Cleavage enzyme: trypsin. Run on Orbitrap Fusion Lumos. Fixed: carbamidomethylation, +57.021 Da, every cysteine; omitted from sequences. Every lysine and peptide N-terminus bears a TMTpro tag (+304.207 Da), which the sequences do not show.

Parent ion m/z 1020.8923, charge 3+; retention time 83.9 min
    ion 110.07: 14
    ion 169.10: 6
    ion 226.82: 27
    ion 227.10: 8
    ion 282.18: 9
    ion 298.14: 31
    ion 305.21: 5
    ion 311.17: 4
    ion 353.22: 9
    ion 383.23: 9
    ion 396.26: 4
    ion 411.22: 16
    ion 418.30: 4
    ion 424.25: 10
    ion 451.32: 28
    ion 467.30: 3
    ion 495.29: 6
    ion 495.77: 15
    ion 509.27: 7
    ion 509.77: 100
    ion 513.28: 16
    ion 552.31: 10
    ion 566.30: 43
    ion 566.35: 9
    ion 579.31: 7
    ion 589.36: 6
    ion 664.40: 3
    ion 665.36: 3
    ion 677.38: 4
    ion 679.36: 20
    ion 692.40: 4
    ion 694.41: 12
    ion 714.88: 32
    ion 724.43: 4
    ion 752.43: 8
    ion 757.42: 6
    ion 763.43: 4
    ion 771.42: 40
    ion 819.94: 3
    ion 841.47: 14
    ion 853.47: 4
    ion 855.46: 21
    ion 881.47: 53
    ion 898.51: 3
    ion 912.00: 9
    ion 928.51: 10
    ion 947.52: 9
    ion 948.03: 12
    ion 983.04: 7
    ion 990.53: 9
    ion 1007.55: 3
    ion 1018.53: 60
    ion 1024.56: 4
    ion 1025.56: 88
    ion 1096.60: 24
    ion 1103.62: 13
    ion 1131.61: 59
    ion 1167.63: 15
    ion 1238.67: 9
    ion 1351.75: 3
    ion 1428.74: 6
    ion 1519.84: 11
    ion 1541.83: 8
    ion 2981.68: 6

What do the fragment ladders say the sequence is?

Since the precursor at m/z 1020.8923 has charge 3+, its neutral mass is 3059.655 Da.

y-ion ladder, read starting at the C-terminus, from H2O plus a proton (19.018):
y1 451.32: +432.30 = K(+304.21)
y2 566.35: +115.03 = D
y3 694.41: +128.06 = Q
y4 841.47: +147.06 = F
y5 928.51: +87.04 = S
y6 1025.56: +97.05 = P
y7 1096.60: +71.04 = A
y8 1167.63: +71.03 = A
y9 1238.67: +71.04 = A
y10 1351.75: +113.08 = L/I
y12 1519.84: +168.09 = maybe A + P; order not shown
Last y ion to MH+: 1540.82 = a gap, not read here

b series from the N-terminal end, starting value H+ (1.007):
b1 418.30: +417.29 = L/I with the terminal +304.21
b3 589.36: +171.06 = maybe G + N; order not shown
b4 752.43: +163.07 = Y
b5 881.47: +129.04 = E
b6 1018.53: +137.06 = H
b7 1131.61: +113.08 = L/I
b ion 1428.74: +297.13 = a gap, not read here
b ion 1541.83: +113.09 = L/I

Together the steps give L(171.06 Da)YEHL(297.13 Da)L(168.09 Da)LAAAPSFQDK, with each open stretch written as its mass. L stands for leucine or isoleucine, which have the same mass.

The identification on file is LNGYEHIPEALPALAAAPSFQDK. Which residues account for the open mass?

171.06: NG, 171.064 by calculation
297.13: PEA, 297.132 by calculation
168.09: PA, 168.090 by calculation
The whole peptide comes to 3059.658 Da, against 3059.655 measured.

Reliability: very high, 99%
Ion assignments:
| m/z | ion |
|---|---|
| 110.07 | imm(H) |
| 169.10 | int. PA |
| 227.10 | int. PE |
| 282.18 | int. ALP |
| 298.14 | int. PEA |
| 305.21 | intact tag |
| 311.17 | int. AAAP |
| 353.22 | int. ALPA |
| 411.22 | int. IPEA |
| 418.30 | b1 |
| 424.25 | int. PALAA |
| 451.32 | y1 |
| 495.29 | int. PALAAA |
| 509.77 | b6 2+ |
| 513.28 | y6 2+ |
| 566.30 | b7 2+ |
| 566.35 | y2 |
| 579.31 | int. PEALPA |
| 589.36 | b3 |
| 677.38 | y3-NH3 |
| 679.36 | b9 2+ |
| 694.41 | y3 |
| 714.88 | b10 2+ |
| 724.43 | a4 |
| 752.43 | b4 |
| 771.42 | b11 2+ |
| 819.94 | b12 2+ |
| 841.47 | y4 |
| 853.47 | a5 |
| 855.46 | b13 2+ |
| 881.47 | b5 |
| 912.00 | b14 2+ |
| 928.51 | y5 |
| 947.52 | b15 2+ |
| 948.03 | b15 2+ isotope |
| 983.04 | b16 2+ |
| 990.53 | a6 |
| 1007.55 | y6-H2O |
| 1018.53 | b6 |
| 1025.56 | y6 |
| 1096.60 | y7 |
| 1103.62 | a7 |
| 1131.61 | b7 |
| 1167.63 | y8 |
| 1238.67 | y9 |
| 1351.75 | y10 |
| 1428.74 | b10 |
| 1519.84 | y12 |
| 1541.83 | b11 |